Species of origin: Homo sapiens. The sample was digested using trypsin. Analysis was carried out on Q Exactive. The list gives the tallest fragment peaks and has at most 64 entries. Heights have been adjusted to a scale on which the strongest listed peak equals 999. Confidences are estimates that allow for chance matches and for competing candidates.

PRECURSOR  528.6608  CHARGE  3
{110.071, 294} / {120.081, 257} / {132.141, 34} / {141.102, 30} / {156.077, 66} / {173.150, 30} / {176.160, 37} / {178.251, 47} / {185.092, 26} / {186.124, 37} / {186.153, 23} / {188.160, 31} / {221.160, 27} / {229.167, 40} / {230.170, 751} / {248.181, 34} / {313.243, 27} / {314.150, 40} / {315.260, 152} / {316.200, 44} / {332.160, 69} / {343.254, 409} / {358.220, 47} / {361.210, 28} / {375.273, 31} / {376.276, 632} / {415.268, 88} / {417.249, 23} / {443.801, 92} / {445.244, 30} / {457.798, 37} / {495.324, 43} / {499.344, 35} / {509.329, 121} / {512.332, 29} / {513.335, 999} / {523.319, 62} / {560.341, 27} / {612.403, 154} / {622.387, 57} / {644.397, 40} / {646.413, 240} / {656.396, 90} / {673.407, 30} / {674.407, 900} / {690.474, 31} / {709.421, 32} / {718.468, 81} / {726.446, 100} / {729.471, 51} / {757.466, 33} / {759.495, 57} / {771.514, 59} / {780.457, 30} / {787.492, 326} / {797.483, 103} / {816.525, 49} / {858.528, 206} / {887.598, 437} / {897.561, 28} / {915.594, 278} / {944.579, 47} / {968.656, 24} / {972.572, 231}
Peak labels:
y2	513.335
b4	674.407
whole tag	230.170
y1	376.276
b1	343.254
b5	787.492
Imm-H	110.071
Imm-F	120.081
a4	646.413
b7	972.572
b6	858.528
y3	612.403
a1	315.260
b3-H2O	509.329
y5	797.483
y4	726.446
b4-H2O	656.396
int. PSF	332.160
a5	759.495
a7	944.579
y2-H2O	495.324
int. PSF-H2O	314.150
a3	499.344
y4-NH3	709.421
int. PSFL	445.244
y5-NH3	780.457
int. PS	185.092
Candidate peptides: {"[TMT6plex]-LPSFLANVHK[TMT6plex]": "99%"}
Monoisotopic mass: 1582.9601 Da
Protein's organism: Homo sapiens
Precursor neutral mass: 1582.961 Da
Stretches of unproven order: P2-F4